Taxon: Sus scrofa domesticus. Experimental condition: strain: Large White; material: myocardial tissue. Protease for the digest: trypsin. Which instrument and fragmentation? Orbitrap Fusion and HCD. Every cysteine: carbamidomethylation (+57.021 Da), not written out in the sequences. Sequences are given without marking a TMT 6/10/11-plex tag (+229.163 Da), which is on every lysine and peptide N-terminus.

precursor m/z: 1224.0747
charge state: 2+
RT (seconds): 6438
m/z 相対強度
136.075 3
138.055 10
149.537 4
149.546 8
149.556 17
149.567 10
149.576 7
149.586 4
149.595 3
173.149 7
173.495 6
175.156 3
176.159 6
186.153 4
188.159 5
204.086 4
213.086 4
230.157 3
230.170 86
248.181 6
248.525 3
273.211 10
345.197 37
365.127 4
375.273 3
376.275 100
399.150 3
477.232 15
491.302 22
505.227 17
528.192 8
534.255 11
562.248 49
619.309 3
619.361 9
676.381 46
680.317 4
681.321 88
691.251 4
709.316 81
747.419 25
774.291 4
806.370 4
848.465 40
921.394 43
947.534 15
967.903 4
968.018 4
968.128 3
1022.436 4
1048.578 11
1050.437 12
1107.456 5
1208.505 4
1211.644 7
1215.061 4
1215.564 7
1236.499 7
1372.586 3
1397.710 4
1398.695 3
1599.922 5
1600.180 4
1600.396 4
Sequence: DCGFPDEGEYTVTAGQDK (0.99)
Calculated mass: 2446.1364 Da
Explained intensity: 82%
Cleavages seen: 17 of 17
Residues whose order the peaks leave open: none
Marked peaks:
136.075  imm Y
213.086  int(PD)
230.170  whole tag
345.197  b1
365.127  int(CGF)
376.275  y1
399.150  int(PDEG)
477.232  a2
491.302  y2
505.227  b2
528.192  int(PDEGE)
534.255  a3
562.248  b3
619.361  y3
676.381  y4
681.321  a4
691.251  int(PDEGEY)
709.316  b4
747.419  y5
806.370  b5
848.465  y6
921.394  b6
947.534  y7
1048.578  y8
1050.437  b7
1107.456  b8
1208.505  a9
1211.644  y9
1215.061  parent-H2O^2
1215.564  parent-NH3^2
1236.499  b9
1397.710  y11